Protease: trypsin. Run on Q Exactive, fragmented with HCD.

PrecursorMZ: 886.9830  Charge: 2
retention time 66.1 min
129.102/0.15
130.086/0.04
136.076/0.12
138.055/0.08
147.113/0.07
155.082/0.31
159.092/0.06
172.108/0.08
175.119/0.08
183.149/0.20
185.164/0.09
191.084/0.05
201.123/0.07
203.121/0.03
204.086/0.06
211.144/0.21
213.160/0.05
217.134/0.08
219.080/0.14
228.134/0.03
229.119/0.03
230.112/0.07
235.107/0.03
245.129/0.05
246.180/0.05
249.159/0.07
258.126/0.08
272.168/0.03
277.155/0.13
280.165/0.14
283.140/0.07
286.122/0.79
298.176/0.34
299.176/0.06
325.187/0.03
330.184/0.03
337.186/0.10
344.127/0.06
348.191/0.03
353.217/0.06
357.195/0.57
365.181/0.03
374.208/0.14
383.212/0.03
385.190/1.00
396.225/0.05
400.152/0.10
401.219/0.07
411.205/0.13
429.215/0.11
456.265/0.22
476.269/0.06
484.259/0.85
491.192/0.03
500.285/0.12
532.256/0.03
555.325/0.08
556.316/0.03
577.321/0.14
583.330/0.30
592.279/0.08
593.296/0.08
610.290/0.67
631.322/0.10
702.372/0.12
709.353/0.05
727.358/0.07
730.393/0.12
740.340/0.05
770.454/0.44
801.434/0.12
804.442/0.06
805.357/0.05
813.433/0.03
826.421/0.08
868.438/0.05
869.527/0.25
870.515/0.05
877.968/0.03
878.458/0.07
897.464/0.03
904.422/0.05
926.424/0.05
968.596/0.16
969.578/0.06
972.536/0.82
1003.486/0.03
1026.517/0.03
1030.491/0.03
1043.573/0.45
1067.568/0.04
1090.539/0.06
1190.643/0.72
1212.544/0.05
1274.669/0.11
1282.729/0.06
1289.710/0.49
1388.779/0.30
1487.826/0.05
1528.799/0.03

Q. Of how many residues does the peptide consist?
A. It has 17 residues.

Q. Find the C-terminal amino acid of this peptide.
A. Lysine (K)

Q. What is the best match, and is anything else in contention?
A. PGMVVVFAPANITTEVK
Probability correct: 99%

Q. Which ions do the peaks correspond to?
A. 385.190 (b4), 484.259 (b5), 972.536 (y9), 286.122 (b3), 1190.643 (y11), 357.195 (a4), 1289.710 (y12), 1043.573 (y10), 155.082 (b2), 583.330 (b6), 1388.779 (y13), 456.265 (a5), 129.102 (y1-H2O), 577.321 (y5), 730.393 (b7), 801.434 (b8), 258.126 (a3), 201.123 (internal EV-CO), 283.140 (internal PAN), 147.113 (y1), 476.269 (y4), 804.442 (y7), 396.225 (internal PANI), 246.180 (y2), 130.086 (y1-NH3), 228.134 (internal NI), 330.184 (internal MVV), 229.119 (internal EV)

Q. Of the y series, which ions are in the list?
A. y1, y2, y4, y5, y7, y9, y10, y11, y12 and y13.

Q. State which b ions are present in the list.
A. b2, b3, b4, b5, b6, b7 and b8.

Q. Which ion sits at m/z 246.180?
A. The peak at m/z 246.180 is y2: the last 2 residues (VK), charge 1+.

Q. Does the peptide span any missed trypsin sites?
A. The peptide contains none.